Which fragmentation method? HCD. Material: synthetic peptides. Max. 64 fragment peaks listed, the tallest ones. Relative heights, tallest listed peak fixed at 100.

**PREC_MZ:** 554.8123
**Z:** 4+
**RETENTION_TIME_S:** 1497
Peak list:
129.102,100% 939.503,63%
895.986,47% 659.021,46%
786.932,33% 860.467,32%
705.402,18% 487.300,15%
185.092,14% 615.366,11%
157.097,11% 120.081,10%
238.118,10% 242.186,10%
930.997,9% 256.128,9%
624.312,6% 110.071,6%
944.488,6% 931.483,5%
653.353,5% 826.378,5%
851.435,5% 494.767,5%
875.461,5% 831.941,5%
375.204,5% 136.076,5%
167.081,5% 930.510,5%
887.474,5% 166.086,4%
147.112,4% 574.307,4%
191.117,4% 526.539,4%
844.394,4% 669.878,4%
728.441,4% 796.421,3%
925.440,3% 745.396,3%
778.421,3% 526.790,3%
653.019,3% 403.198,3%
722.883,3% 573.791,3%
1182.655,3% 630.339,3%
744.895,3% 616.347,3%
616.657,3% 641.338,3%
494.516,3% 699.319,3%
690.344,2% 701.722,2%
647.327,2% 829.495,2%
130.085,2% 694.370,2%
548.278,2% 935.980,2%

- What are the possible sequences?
  IKPSAFYARPQQTIQPRSK
Chance of being right: 0.99

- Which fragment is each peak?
  120.081: immonium F; 129.102: y1-H2O; 130.085: y1-NH3; 136.076: immonium Y; 147.112: y1; 157.097: internal PS-CO; 167.081: internal PS-H2O; 185.092: internal PS; 238.118: internal PSA-H2O; 242.186: b2; 256.128: internal PSA; 403.198: internal PSAF; 487.300: y4; 494.516: y17(4+); 494.767: y17(4+)+i; 526.539: y18(4+); 526.790: y18(4+)+i; 615.366: y5; 630.339: b11(2+); 659.021: y17(3+); 669.878: y11(2+); 694.370: b12(2+); 701.722: y18(3+); 705.402: y12(2+); 728.441: y6; 744.895: b13(2+); 745.396: b13(2+)+i; 778.421: y13-NH3(2+); 786.932: y13(2+); 829.495: y7; 860.467: y14(2+); 887.474: y15-NH3(2+); 895.986: y15(2+); 930.510: y16-H2O(2+); 930.997: y16-NH3(2+); 939.503: y16(2+); 1182.655: y10